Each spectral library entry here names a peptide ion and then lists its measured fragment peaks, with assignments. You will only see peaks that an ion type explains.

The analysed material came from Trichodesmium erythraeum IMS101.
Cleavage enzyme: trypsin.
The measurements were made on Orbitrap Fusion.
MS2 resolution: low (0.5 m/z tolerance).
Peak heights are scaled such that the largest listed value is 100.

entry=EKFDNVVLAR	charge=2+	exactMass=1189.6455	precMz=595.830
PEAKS
{634.31, 100} (b5)
{786.41, 74} (y7)
{933.41, 68} (y8)
{175.09, 65} (y1)
{458.27, 62} (y4)
{671.39, 53} (y6)
{635.36, 53} (b5 M+1)
{934.48, 52} (y8 M+1)
{240.13, 51} (b2-H2O)
{557.34, 49} (y5)
{531.27, 42} (y9++)
{157.08, 41} (y1-H2O)
{359.31, 40} (y3)
{733.39, 37} (b6)
{787.40, 27} (y7 M+1)
{459.25, 24} (y4 M+1)
{734.40, 20} (b6 M+1)
{769.42, 20} (y7-NH3)
{258.21, 18} (b2)
{387.18, 17} (b3-H2O)
{393.68, 17} (y7++)
//
Confidence: 0.99

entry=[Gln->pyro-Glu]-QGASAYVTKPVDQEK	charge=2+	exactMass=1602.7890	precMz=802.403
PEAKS
{715.45, 100} (y6)
{380.13, 63} (b5-H2O)
{398.17, 49} (b5)
{944.49, 44} (y8)
{1043.58, 34} (y9)
{843.50, 29} (y7)
{309.12, 27} (b4-H2O)
{643.32, 25} (b7-NH3)
{129.07, 23} (y1-H2O)
{561.29, 18} (b6)
{327.11, 18} (b4)
{716.38, 17} (y6 M+1)
{422.24, 15} (y7++)
{1206.62, 14} (y10)
{844.44, 13} (y7 M+1)
{533.25, 13} (a6)
{747.00, 12} (y14++)
{698.24, 12} (y6-NH3)
{386.17, 11} (y3-H2O)
{404.23, 11} (y3)
{136.09, 10} (imm. Y)
{276.20, 10} (y2)
{618.31, 9} (y5)
{519.33, 9} (y4)
{697.41, 9} (y6-H2O)
{945.47, 8} (y8 M+1)
{1044.51, 7} (y9 M+1)
{825.40, 7} (y7-H2O)
{240.17, 7} (b3)
{562.21, 7} (b6 M+1)
{169.01, 6} (b2)
{399.19, 5} (b5 M+1)
//
Confidence: 0.99